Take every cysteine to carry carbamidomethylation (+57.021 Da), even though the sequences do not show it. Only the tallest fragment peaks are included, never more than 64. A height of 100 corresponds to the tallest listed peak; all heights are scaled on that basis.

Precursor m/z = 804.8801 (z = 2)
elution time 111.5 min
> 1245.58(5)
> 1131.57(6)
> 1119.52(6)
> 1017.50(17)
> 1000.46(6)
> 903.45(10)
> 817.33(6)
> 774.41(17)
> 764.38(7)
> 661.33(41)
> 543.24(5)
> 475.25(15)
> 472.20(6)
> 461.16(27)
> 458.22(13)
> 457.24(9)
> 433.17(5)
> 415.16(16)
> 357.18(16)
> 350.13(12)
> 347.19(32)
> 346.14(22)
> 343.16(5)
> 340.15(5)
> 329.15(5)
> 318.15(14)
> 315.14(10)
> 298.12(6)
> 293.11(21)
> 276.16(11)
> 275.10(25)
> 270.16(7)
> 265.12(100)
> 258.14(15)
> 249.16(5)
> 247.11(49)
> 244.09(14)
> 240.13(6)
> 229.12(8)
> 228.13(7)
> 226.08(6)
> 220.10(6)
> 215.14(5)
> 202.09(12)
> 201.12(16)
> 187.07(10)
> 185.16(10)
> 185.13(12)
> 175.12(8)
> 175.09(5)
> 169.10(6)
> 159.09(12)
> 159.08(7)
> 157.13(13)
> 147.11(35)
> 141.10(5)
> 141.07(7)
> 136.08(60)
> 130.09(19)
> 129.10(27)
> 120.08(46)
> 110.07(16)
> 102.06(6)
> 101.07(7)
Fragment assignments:
147.11,y1 +K
276.16,y2 +E
347.19,y3 +A
475.25,y4 +Q
661.33,y5 +W
774.41,y6 +I
903.45,y7 +E
1017.50,y8 +N
293.11,b2 +EY
129.10,y1-H2O
130.09,y1-NH3
258.14,y2-H2O
457.24,y4-H2O
458.22,y4-NH3
275.10,b2-H2O
346.14,b3-H2O
461.16,b4-H2O
817.33,b7-H2O
102.06,a1
265.12,a2
159.08,int AD-CO
187.07,int AD
201.12,int DL-CO
226.08,int NE-H2O
228.13,int LN
229.12,int DL
244.09,int NE
315.14,int WQ
329.15,int QAE
343.16,int DLN
350.13,int YAD
357.18,int LNE
472.20,int DLNE
101.07,immonium Q
136.08,immonium Y
159.09,immonium W
Interpretation: EYADLNEIWQAEK
Confidence: 0.99
Modifications: none
Chemical formula: C72H105N17O25
Precursor error: -0.7 ppm
Matched intensity: 69%
Bonds covered: 9 of 12
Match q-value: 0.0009

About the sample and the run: Digestion: trypsin. Peptides were fragmented with HCD and the spectra were recorded on Q Exactive.